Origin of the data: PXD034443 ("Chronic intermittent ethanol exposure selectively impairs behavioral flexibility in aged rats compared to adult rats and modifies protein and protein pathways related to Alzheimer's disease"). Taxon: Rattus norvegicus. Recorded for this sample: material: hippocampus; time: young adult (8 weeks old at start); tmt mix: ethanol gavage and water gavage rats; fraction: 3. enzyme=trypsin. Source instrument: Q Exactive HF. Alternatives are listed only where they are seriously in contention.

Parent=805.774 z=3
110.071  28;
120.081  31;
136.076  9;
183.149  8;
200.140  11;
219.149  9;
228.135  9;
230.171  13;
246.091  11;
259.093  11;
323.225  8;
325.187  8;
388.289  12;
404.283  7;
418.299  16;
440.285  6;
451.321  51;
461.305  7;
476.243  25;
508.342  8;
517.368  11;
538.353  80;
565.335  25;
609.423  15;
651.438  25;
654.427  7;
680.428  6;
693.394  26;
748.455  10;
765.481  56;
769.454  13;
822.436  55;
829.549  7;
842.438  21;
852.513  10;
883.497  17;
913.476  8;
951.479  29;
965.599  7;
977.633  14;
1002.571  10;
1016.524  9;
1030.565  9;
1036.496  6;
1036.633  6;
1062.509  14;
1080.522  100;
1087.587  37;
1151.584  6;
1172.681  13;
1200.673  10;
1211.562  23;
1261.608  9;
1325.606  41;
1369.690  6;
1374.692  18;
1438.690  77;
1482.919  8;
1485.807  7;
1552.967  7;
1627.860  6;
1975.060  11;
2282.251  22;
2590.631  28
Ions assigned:
* 451.321 = y1
* 538.353 = y2
* 651.438 = y3
* 765.481 = y4
* 977.633 = y6
* 418.299 = b1
* 565.335 = b2
* 693.394 = b3
* 822.436 = b4
* 951.479 = b5
* 1080.522 = b6
* 1211.562 = b7
* 1325.606 = b8
* 1438.690 = b9
* 748.455 = y4-NH3
* 1016.524 = b6-CH4SO
* 1062.509 = b6-H2O
* 1261.608 = b8-CH4SO
* 1374.692 = b9-CH4SO
* 200.140 = NI-CO internal
* 228.135 = NI internal
* 246.091 = MN internal
* 259.093 = EE internal
* 440.285 = NILV internal
Candidates, best first: {"(+304.21)-LM(+15.99)QEEEMNILVNLSK(+304.21)": "very strong, 99%"}
Modifications: a TMTpro tag on the N-terminus, oxidation on M2 and a TMTpro tag on K15 | Formula: C92[13C]14H181N21[15N]4O33S2 | Monoisotopic mass: 2414.3046 Da | Explained intensity: 60% | Cleavages seen: 13 of 14 | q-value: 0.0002 | From protein: Phosphodiesterase (Pde1a, A0A8I5Y792) | Protein's organism: Rattus norvegicus | Precursor neutral mass: 2414.300 Da